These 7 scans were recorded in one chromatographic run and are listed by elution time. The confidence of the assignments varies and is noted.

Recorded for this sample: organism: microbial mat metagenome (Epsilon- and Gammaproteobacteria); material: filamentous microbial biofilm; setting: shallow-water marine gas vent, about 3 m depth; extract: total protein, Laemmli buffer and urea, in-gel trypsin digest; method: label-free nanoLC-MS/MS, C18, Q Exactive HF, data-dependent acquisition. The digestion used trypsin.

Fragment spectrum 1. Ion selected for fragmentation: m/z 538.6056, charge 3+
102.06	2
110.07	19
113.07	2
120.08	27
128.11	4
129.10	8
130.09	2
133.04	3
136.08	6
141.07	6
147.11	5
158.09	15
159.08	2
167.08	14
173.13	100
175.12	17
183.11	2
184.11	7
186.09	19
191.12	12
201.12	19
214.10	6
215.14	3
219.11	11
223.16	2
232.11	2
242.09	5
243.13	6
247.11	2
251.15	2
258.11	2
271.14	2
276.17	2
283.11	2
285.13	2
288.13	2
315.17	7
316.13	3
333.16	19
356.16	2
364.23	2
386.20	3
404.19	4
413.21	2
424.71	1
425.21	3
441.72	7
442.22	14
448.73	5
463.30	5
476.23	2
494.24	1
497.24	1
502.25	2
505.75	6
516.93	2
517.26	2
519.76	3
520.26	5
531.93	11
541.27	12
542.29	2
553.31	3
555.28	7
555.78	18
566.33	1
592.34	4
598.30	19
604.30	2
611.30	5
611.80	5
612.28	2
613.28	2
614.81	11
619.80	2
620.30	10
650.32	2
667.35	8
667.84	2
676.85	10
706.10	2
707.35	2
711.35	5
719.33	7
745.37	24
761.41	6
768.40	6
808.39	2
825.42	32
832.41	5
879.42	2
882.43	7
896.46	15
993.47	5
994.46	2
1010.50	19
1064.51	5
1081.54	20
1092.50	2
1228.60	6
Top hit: DM[+15.9949]LKAGVHFGHQTR at M+1 (99%)
Chemical formula: C69H109N23O20S | Matched intensity: 26% | Bond coverage: 8 of 13 | Measured neutral mass: 1612.795 Da (M+1 peak) | Stretches of unproven order: D1-K4, G6-V7, H11-Q12
Labelled peaks: 175.12 is y1; 276.17 is y2; 271.14 is y4++; 598.30 is y5; 745.37 is y6; 882.43 is y7; 441.72 is y7++; 519.76 is y9++; 555.28 is y10++; 158.09 is y1-NH3; 667.35 is y12-NH3++; 110.07 is immonium H; 120.08 is immonium F; 442.22 is y7++ M+1; 520.26 is y9++ M+1; 555.78 is y10++ M+1

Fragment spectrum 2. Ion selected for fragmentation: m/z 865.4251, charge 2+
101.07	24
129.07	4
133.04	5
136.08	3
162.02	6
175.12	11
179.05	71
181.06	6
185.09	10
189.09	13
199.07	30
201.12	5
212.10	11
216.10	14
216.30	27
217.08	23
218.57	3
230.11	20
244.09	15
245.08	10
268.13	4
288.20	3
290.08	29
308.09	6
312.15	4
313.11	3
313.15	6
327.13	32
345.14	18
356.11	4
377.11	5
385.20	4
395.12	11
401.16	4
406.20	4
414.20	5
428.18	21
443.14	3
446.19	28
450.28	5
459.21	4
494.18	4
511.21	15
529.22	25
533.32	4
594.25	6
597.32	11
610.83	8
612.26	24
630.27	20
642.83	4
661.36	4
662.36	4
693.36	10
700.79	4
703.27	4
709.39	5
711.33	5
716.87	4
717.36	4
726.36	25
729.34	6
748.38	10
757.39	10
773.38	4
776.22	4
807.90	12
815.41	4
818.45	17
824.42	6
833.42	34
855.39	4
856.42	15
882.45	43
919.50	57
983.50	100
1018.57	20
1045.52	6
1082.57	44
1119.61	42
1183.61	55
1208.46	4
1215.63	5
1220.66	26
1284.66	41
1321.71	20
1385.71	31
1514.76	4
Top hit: DNQSTTVTGVEM[+15.9949]FRK at M+1 (70%); else DN[+0.9840]QSTTVTGVEM[+15.9949]FRK (15%)
The extra dalton could be deamidation or an isotope peak.
Measured neutral mass: 1728.836 Da (M+1 peak)
Labelled peaks (best match): 450.28 is y3; 597.32 is y4; 726.36 is y5; 882.45 is y7; 983.50 is y8; 1082.57 is y9; 1183.61 is y10; 1284.66 is y11; 642.83 is y11++; 533.32 is y4-CH4SO; 662.36 is y5-CH4SO; 818.45 is y7-CH4SO; 919.50 is y8-CH4SO; 1018.57 is y9-CH4SO; 1119.61 is y10-CH4SO; 1220.66 is y11-CH4SO; 610.83 is y11-CH4SO++; 101.07 is immonium Q

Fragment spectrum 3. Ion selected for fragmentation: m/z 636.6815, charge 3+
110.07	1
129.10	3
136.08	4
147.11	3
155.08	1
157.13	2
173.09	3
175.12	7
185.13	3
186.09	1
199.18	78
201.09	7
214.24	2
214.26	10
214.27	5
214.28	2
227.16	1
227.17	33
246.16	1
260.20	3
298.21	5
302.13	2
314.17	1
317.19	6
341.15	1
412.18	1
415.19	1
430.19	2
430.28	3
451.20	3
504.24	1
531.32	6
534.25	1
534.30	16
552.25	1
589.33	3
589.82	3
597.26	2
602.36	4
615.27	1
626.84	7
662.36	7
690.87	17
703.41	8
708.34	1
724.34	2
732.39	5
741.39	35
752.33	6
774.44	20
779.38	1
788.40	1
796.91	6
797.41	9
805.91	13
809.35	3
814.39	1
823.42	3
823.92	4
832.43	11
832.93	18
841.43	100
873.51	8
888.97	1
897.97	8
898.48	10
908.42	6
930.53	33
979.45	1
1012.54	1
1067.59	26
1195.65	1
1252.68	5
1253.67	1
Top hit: unknown
Measured neutral mass: 1907.023 Da

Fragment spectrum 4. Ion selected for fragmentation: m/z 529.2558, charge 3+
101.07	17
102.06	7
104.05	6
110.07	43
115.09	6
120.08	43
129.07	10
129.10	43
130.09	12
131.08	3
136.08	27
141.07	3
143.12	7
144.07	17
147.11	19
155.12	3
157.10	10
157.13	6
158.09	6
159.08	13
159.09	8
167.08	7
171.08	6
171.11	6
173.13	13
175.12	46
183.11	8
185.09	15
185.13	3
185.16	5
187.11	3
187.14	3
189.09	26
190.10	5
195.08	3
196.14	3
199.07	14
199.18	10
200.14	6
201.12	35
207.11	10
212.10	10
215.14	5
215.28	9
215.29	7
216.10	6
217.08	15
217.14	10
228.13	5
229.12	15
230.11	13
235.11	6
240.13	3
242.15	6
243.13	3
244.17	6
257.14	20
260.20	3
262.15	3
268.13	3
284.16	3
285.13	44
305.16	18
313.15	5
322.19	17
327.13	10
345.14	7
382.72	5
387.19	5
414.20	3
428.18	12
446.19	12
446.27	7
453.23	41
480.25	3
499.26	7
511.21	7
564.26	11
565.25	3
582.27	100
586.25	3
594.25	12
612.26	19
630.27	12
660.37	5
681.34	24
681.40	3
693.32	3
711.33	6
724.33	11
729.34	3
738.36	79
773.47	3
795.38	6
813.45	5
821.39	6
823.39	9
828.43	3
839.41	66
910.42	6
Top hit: DNQSTTVTGVEMFR at M+1 (80%); else DN[+0.9840]QSTTVTGVEMFR (5%)
The extra dalton could be deamidation or an isotope peak.
Measured neutral mass: 1584.746 Da (M+1 peak)
Labelled peaks (best match): 175.12 is y1; 322.19 is y2; 453.23 is y3; 582.27 is y4; 681.34 is y5; 738.36 is y6; 839.41 is y7; 158.09 is y1-NH3; 305.16 is y2-NH3; 564.26 is y4-H2O; 821.39 is y7-H2O; 387.19 is TGVE internal; 101.07 is immonium Q; 102.06 is immonium E; 104.05 is immonium M; 120.08 is immonium F

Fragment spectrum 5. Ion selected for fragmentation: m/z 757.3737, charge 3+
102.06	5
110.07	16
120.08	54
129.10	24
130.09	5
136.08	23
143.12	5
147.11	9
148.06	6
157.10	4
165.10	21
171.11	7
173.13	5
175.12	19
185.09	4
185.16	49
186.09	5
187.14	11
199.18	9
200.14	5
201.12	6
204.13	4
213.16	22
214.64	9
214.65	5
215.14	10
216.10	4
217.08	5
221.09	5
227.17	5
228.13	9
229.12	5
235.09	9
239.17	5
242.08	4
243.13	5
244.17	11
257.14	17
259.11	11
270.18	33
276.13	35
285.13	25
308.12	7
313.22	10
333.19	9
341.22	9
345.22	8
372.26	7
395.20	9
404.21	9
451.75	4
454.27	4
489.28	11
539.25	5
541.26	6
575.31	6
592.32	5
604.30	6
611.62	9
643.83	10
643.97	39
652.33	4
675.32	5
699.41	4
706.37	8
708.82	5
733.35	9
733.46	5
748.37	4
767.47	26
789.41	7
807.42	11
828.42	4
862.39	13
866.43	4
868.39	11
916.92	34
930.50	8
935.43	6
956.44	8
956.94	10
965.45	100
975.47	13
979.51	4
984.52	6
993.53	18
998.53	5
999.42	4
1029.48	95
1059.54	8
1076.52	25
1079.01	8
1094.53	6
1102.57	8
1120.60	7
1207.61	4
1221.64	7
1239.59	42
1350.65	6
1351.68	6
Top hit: LVGAPPGYVGYDEGGQLTEAVR + a sodium ion in place of a proton (+21.982 Da) (site open) (90%)
Measured neutral mass: 2269.099 Da
Labelled peaks: 175.12 is y1; 345.22 is y3; 575.31 is y5; 930.50 is y9; 1059.54 is y10; 708.82 is y13++; 868.39 is y16++; 916.92 is y17++; 965.45 is y18++; 1029.48 is y20++; 1079.01 is y21++; 213.16 is b2; 270.18 is b3; 341.22 is b4; 956.44 is y18-H2O++; 956.94 is y18-NH3++; 185.16 is a2; 313.22 is a4; 228.13 is VGA internal; 102.06 is immonium E; 136.08 is immonium Y

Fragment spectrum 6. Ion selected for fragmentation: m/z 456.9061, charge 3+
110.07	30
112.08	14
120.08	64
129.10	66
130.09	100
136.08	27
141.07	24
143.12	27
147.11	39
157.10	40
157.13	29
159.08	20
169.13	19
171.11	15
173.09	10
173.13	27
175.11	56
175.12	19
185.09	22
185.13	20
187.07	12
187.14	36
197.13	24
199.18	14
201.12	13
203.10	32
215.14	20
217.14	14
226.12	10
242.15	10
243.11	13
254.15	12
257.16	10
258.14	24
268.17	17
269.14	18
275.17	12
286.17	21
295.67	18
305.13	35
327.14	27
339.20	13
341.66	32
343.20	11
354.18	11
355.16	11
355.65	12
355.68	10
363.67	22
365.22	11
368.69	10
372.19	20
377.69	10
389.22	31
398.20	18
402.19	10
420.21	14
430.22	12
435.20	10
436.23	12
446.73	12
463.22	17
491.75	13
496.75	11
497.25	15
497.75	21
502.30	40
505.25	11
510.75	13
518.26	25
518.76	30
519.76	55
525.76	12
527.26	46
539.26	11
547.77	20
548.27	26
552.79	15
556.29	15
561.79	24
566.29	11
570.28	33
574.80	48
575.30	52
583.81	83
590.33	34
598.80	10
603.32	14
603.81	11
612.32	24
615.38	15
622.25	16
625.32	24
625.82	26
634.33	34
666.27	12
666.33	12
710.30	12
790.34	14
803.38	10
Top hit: TTLAIDTIINQK with a calcium ion in place of two protons (+37.947 Da) (unlocalised) (85%)
Measured neutral mass: 1367.696 Da
Labelled peaks: 147.11 is y1; 275.17 is y2; 389.22 is y3; 502.30 is y4; 615.38 is y5; 435.20 is y7++; 491.75 is y8++; 527.26 is y9++; 583.81 is y10++; 634.33 is y11++; 203.10 is b2; 129.10 is y1-H2O; 130.09 is y1-NH3; 257.16 is y2-H2O; 258.14 is y2-NH3; 372.19 is y3-NH3; 518.26 is y9-H2O++; 518.76 is y9-NH3++; 574.80 is y10-H2O++; 575.30 is y10-NH3++; 625.32 is y11-H2O++; 625.82 is y11-NH3++; 185.09 is b2-H2O; 175.11 is a2; 268.17 is TLA-H2O internal; 286.17 is TLA internal

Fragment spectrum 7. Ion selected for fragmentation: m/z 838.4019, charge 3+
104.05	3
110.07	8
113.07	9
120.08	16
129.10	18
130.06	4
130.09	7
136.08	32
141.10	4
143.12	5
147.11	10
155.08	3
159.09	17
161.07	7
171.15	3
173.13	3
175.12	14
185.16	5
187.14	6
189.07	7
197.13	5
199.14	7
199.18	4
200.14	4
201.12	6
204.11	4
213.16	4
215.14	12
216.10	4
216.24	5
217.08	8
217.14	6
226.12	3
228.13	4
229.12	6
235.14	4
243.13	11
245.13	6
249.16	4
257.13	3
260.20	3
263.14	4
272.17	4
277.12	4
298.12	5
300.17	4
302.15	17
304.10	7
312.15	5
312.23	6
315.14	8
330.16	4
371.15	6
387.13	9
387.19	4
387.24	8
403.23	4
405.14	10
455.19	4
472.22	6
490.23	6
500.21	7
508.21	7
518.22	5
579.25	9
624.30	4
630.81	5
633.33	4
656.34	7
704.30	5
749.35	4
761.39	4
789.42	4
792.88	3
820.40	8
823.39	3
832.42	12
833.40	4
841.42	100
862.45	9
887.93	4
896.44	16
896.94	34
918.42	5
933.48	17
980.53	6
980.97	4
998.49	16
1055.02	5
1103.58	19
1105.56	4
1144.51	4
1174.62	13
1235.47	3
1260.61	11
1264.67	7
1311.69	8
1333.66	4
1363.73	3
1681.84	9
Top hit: GDETLWQPGTDHAGIATQMVVER at M+2 (99%)
Chemical formula: C107H167N31O37S | Matched intensity: 52% | Bond coverage: 14 of 22 | Measured neutral mass: 2512.184 Da (M+2 peak) | Stretches of unproven order: G1-E3, W6-Q7, G9-D11, G14-I15, M19-V20, V21-E22
Labelled peaks: 175.12 is y1; 403.23 is y3; 633.33 is y5; 761.39 is y6; 862.45 is y7; 933.48 is y8; 1103.58 is y10; 1174.62 is y11; 1311.69 is y12; 656.34 is y12++; 792.88 is y15++; 1681.84 is y16; 841.42 is y16++; 998.49 is y18++; 1055.02 is y19++; 1105.56 is y20++; 832.42 is y16-H2O++; 896.44 is y17-H2O++; 896.94 is y17-NH3++; 155.08 is PG internal; 171.15 is VV-CO internal; 187.14 is TL-CO internal; 197.13 is TL-H2O internal; 199.14 is VV internal; 201.12 is VE-CO internal; 215.14 is TL internal; 217.08 is TD internal; 226.12 is QP internal; 229.12 is VE internal; 272.17 is LW-CO internal; 300.17 is LW internal; 315.14 is WQ internal; 371.15 is PGTD internal; 508.21 is PGTDH internal; 579.25 is PGTDHA internal; 104.05 is immonium M; 110.07 is immonium H; 159.09 is immonium W